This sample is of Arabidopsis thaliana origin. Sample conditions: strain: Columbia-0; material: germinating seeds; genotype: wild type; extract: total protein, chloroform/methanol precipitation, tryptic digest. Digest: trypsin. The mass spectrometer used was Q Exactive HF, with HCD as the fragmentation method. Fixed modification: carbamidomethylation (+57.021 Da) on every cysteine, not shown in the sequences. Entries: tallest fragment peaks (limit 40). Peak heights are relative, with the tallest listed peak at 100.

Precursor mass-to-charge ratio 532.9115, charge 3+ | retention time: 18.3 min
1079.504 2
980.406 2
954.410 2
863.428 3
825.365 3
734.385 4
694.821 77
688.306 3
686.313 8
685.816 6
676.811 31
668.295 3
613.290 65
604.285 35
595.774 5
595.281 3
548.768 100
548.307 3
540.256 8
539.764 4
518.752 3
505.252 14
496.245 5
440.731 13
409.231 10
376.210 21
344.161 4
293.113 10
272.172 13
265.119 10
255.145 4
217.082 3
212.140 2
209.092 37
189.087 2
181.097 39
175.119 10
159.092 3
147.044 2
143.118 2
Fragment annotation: y1 (175.119), y2 (272.172), y3 (409.231), y5^2 (376.210), y6^2 (440.731), y7^2 (505.252), y8^2 (548.768), y9^2 (613.290), y10^2 (694.821), b2 (209.092), y2-NH3 (255.145), y4-NH3 (548.307), y5-NH3 (734.385), y6-NH3 (863.428), y7-H2O^2 (496.245), y8-NH3 (1079.504), y8-H2O^2 (539.764), y8-NH3^2 (540.256), y9-H2O^2 (604.285), y10-H2O^2 (685.816), y10-NH3^2 (686.313), a2 (181.097), a3 (344.161), internal ES-CO (189.087), internal ES (217.082), internal YE-CO (265.119), internal YE (293.113), W immonium (159.092)
Sequence: [-17.0265]-QPYESEEWRHPR (99%)
Mods: cyclisation to pyroglutamate on the N-terminus
Formula: C71H97N21O22
Calculated monoisotopic mass: 1595.7117 Da
Mass error: +0.6 ppm
Explained intensity: 89%
Bonds covered: 9 of 11